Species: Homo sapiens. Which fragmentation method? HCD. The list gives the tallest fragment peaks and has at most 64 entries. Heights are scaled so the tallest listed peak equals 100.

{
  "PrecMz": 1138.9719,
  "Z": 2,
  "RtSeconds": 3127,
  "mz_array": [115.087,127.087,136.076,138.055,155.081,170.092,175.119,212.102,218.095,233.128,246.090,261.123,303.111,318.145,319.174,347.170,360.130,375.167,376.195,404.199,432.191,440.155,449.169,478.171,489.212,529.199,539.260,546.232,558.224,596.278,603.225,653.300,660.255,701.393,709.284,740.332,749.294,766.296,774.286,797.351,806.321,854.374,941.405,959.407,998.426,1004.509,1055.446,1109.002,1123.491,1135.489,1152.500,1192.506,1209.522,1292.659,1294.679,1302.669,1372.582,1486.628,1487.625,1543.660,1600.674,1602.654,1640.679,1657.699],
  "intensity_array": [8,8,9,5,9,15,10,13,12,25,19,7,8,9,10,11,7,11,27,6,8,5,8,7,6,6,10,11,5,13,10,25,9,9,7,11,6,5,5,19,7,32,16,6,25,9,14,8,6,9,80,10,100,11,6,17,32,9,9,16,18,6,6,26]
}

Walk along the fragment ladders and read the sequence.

The precursor, m/z 1138.9719 with charge state 2+, has neutral mass 2275.929 Da.

The y ladder begins at 19.018 (water plus a proton) and is read from the C-terminus:
y 319.174: +300.156 = a gap (residues unknown)
y 376.195: +57.021 = G
y 539.260: +163.065 = Y
y 596.278: +57.018 = G
y 653.300: +57.022 = G
y 740.332: +87.032 = S
y 797.351: +57.019 = G
y 854.374: +57.023 = G
y 941.405: +87.031 = S
y 998.426: +57.021 = G
y 1055.446: +57.020 = G
y 1152.500: +97.054 = P
y 1209.522: +57.022 = G
y 1372.582: +163.060 = Y
y 1486.628: +114.046 = N
y 1543.660: +57.032 = G
y 1600.674: +57.014 = G
y 1657.699: +57.025 = G
MH+ exceeds the last y ion by 619.24, corresponding to a gap (residues unknown)

From the N-terminus, the b series, with one proton (1.007) as its origin:
b2 246.090: +245.083 = a gap (could be M + N, in either order)
b3 303.111: +57.021 = G
b4 360.130: +57.019 = G

Given the precursor mass, the b ion at 360.130 and the y ion at 1657.699 break bonds that are 260.11 apart: a gap (could be L/I + M(+15.99), or P + Y, in either order)

Putting the steps together: <gap 245.083>GG<gap 260.11>GGGNYGPGGSGGSGGYG<gap 300.156>. This is not a full sequence.

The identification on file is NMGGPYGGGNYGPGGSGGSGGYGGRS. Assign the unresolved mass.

The gap of 245.083 is NM, calculated 245.083.
The gap of 260.11 is PY, calculated 260.116.
The gap of 300.156 is GRS, calculated 300.155.
Peptide mass: 2275.930 Da (calculated).

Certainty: secure, 99%
Ion assignments: 1209.52 is y15, 1152.50 is y14, 1372.58 is y16, 854.37 is y10, 376.20 is y4, 1657.70 is y20, 233.13 is internal PY-CO, 653.30 is y7, 998.43 is y12, 797.35 is y9, 246.09 is b2, 1600.67 is y19, 941.41 is y11, 1543.66 is y18, 1055.45 is y13, 596.28 is y6, 212.10 is internal GGP, 218.10 is a2, 375.17 is internal GGPY, 546.23 is internal PYGGGN, 740.33 is y8, 319.17 is y3, 603.23 is b6-NH3, 1192.51 is y15-NH3, 539.26 is y5, 1487.63 is y17 iso1, 318.15 is internal GPY, 136.08 is imm Y, 1486.63 is y17, 155.08 is internal GP, 127.09 is internal GP-CO, 303.11 is b3, 360.13 is b4, 261.12 is internal PY, 959.41 is y22^2, 1640.68 is y20-NH3, 440.16 is b5-NH3, 774.29 is b9-NH3